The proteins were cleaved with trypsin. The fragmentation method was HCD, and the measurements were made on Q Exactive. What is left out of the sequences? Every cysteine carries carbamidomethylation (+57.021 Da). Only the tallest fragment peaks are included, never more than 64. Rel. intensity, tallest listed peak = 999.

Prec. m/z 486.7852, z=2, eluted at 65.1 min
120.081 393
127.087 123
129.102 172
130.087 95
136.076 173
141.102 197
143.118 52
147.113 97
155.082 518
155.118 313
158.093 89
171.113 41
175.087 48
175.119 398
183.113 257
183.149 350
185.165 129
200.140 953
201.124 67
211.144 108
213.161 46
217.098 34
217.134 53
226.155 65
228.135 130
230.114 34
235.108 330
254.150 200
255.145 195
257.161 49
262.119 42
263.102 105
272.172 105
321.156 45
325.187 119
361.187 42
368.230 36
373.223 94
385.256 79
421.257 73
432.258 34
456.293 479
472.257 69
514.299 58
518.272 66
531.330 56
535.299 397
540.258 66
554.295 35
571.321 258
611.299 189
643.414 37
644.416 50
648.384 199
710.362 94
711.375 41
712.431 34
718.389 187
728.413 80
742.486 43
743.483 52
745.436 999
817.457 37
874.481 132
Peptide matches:
  NIPINFVR (very high, 98%)
Monoisotopic mass: 971.5553 Da | Precursor error: +0.6 ppm | Share of listed intensity explained: 43% | Bond coverage: 5 of 7 | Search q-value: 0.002 | Observed mass: 971.556 Da
Peak annotations: 745.436 = y6 | 200.140 = a2 | 175.119 = y1 | 535.299 = y4 | 120.081 = Imm-F | 571.321 = internal PINFV | 648.384 = y5 | 228.135 = b2 | 325.187 = b3 | 373.223 = y6 2+ | 158.093 = y1-NH3 | 728.413 = y6-NH3 | 421.257 = y3 | 472.257 = internal PINF | 518.272 = y4-NH3 | 257.161 = y2-NH3 | 361.187 = internal NFV